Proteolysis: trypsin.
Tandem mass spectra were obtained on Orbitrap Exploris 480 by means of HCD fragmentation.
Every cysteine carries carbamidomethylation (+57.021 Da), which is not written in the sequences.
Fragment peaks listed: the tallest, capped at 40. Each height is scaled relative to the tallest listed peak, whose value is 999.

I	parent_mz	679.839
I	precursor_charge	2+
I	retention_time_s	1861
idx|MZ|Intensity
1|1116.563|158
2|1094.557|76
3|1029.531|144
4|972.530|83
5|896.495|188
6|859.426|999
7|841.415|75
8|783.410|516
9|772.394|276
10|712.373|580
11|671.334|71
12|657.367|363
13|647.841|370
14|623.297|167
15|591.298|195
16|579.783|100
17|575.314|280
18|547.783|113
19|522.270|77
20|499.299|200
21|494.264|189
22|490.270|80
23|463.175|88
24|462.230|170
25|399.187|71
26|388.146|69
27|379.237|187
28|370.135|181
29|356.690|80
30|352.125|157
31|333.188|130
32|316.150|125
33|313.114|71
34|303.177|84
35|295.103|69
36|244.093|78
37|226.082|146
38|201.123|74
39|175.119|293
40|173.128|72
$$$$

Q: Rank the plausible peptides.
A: LSDM[Oxidation]LAHLESAR (0.99)

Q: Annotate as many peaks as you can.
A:
* 712.373 = y6
* 783.410 = y7
* 647.841 = prec-CH4SO(2+)
* 175.119 = y1
* 575.314 = y5
* 591.298 = y11-CH4SO(2+)
* 896.495 = y8
* 462.230 = y4
* 623.297 = y11(2+)
* 333.188 = y3
* 316.150 = b3
* 547.783 = y10-CH4SO(2+)
* 579.783 = y10(2+)
* 356.690 = y6(2+)
* 490.270 = y9-CH4SO(2+)
* 522.270 = y9(2+)
* 1094.557 = y10-CH4SO
* 201.123 = b2
* 173.128 = a2
* 399.187 = b4-CH4SO

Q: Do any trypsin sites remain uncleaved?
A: It has none.

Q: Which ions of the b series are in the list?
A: b2 and b3.

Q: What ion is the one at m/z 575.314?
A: m/z 575.314 corresponds to y5, i.e. the last 5 residues (LESAR), charge 1+.

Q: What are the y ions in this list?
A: y1, y3, y4, y5, y6, y7, y8, y9, y10 and y11.